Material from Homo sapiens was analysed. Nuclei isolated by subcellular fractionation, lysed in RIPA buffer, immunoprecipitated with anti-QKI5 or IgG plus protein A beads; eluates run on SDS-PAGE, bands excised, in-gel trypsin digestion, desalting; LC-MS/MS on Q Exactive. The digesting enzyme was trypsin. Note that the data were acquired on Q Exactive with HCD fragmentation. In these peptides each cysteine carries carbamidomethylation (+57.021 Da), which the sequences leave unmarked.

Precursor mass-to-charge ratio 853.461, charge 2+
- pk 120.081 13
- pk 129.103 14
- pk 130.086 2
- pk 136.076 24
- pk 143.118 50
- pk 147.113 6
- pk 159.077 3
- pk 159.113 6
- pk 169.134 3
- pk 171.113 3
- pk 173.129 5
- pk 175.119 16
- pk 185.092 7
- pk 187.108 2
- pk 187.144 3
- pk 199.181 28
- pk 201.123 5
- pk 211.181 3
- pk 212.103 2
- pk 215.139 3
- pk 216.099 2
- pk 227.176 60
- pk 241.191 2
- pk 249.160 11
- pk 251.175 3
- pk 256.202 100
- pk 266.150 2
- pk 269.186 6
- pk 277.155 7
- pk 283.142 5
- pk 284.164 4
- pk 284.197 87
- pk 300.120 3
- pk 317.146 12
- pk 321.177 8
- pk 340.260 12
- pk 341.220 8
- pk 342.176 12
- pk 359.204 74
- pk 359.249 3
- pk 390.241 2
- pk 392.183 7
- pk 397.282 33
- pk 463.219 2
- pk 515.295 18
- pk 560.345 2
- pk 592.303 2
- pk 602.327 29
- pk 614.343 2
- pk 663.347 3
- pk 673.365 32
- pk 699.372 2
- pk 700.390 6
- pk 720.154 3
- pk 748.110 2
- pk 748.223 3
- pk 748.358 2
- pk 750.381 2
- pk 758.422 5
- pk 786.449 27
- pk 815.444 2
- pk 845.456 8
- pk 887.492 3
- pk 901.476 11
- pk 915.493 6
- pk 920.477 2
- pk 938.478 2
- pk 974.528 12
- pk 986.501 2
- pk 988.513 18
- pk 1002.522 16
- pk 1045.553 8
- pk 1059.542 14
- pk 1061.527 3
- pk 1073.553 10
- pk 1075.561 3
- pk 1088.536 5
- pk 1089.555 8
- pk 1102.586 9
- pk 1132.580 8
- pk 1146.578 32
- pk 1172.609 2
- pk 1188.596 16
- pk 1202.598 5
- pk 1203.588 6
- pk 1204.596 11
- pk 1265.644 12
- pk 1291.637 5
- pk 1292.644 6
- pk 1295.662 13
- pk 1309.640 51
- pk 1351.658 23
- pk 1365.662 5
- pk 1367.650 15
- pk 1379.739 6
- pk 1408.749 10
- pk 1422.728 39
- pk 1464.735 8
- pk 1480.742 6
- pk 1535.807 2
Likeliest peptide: LLIYSASNLQSGVPSR picked at isotope +1 - toss-up, 40%
Measured neutral mass: 1704.907 Da (M+1 peak)
Peak assignments: 359.204 (y(3)), 227.176 (b(2)), 602.327 (y(6)), 199.181 (a(2)), 136.076 (Imm-Y), 515.295 (y(5)), 175.119 (y(1)), 340.260 (b(3)), 342.176 (y(3)-NH3), 390.241 (LIY internal)